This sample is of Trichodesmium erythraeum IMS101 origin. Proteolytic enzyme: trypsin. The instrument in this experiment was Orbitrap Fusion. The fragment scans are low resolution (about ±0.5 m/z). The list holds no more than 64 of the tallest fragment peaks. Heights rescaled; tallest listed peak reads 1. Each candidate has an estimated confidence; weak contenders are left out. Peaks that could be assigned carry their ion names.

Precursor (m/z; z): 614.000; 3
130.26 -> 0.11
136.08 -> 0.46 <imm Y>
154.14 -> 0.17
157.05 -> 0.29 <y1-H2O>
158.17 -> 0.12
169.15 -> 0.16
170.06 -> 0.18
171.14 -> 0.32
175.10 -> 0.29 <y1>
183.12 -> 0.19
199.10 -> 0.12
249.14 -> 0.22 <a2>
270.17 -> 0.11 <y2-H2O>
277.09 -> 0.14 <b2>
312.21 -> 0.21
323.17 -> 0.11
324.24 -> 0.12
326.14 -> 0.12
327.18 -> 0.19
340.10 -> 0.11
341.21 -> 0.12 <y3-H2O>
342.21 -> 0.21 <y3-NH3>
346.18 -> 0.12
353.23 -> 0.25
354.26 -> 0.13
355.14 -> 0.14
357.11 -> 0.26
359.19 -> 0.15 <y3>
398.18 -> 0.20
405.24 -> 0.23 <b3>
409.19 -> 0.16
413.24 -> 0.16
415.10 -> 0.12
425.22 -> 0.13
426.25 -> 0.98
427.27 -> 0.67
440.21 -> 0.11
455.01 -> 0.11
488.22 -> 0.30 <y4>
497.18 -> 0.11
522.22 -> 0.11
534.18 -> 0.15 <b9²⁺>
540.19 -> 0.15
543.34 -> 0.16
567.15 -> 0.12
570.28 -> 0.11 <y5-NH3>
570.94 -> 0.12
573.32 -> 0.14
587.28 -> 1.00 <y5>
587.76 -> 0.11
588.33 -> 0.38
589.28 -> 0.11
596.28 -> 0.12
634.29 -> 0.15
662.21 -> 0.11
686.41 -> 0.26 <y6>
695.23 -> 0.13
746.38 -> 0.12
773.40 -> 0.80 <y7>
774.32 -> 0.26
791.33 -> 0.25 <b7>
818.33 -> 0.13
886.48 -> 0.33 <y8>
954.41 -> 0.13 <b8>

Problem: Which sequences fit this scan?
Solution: YIQLSDAYLSVVEALR
Assignment confidence: 0.99
Next best: none close

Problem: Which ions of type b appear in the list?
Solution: b2, b3, b7, b8 and b9.

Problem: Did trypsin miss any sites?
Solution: No, none.

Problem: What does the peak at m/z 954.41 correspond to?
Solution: Ion b8 is the peak at m/z 954.41: the first 8 residues (YIQLSDAY), charge 1+.

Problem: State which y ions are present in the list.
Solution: y1, y3, y4, y5, y6, y7 and y8.